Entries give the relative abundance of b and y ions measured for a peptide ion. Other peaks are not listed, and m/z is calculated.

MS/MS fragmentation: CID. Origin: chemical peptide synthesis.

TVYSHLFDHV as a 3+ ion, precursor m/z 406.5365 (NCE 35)
201.123 9 b2+
384.195 3 y6++
427.711 1 y7++
509.243 100 y8++
550.762 1 b9++
558.777 2 y9++

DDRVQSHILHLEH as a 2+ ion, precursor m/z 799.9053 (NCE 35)
285.119 3 y2+
398.203 3 y3+
476.236 1 b8++
486.231 2 b4+
493.264 1 y8++
532.778 1 b9++
535.262 4 y4+
557.294 2 y9++
601.307 8 b10++
606.828 1 y10++
614.289 3 b5+
648.346 6 y5+
657.849 6 b11++
684.878 10 y11++
701.321 3 b6+
722.371 30 b12++
742.392 100 y12++
761.430 7 y6+
838.380 3 b7+
898.489 1 y7+
951.464 7 b8+
985.521 2 y8+
1064.548 12 b9+
1113.580 2 y9+
1201.607 6 b10+
1314.691 4 b11+
1443.734 6 b12+

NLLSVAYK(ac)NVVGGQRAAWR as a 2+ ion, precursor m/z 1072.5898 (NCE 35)
341.218 19 b3+
361.198 11 y2+
428.250 9 b4+
432.235 20 y3+
503.272 61 y4+
523.287 3 b9++
527.319 7 b5+
550.310 6 y10++
572.822 8 b10++
598.356 21 b6+
607.331 9 y11++
622.356 3 b11++
650.867 5 b12++
659.374 13 y5+
679.377 5 b13++
692.384 13 y12++
743.407 10 b14++
761.419 8 b7+
773.916 31 y13++
787.432 21 y6+
809.434 51 y14++
821.457 6 b15++
844.454 30 y7+
858.968 34 y15++
892.494 10 b17++
901.475 56 y8+
902.484 63 y16++
931.525 15 b8+
959.026 44 y17++
985.534 10 b18++
1000.544 32 y9+
1015.568 27 y18++
1045.568 27 b9+
1099.612 14 y10+
1144.636 32 b10+
1213.655 33 y11+
1243.704 17 b11+
1300.726 3 b12+
1357.747 4 b13+
1383.760 21 y12+
1485.806 6 b14+
1546.824 21 y13+
1617.861 20 y14+
1641.907 37 b15+
1712.944 21 b16+
1716.929 7 y15+
1783.981 24 b17+
1803.961 5 y16+
1970.061 100 b18+

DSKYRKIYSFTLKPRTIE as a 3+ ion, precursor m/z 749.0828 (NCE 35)
372.224 3 y6++
428.766 3 y7++
446.256 4 b7++
479.290 7 y8++
494.225 3 b4+
518.293 6 y4+
527.788 10 b8++
552.824 6 y9++
571.304 8 b9++
596.340 6 y10++
615.346 100 y5+
644.838 23 b10++
650.326 6 b5+
677.872 8 y11++
695.362 34 b11++
734.414 18 y12++
743.441 42 y6+
751.904 7 b12++
778.421 4 b6+
798.461 6 y13++
815.951 38 b13++
856.525 32 y7+
864.478 4 b14++
876.512 6 y14++
891.505 10 b7+
942.528 3 b15++
957.573 25 y8+
993.052 6 b16++
1022.091 3 y16++
1054.568 6 b8+
1104.641 8 y9+
1191.673 6 y10+
1288.668 4 b10+
1354.737 3 y11+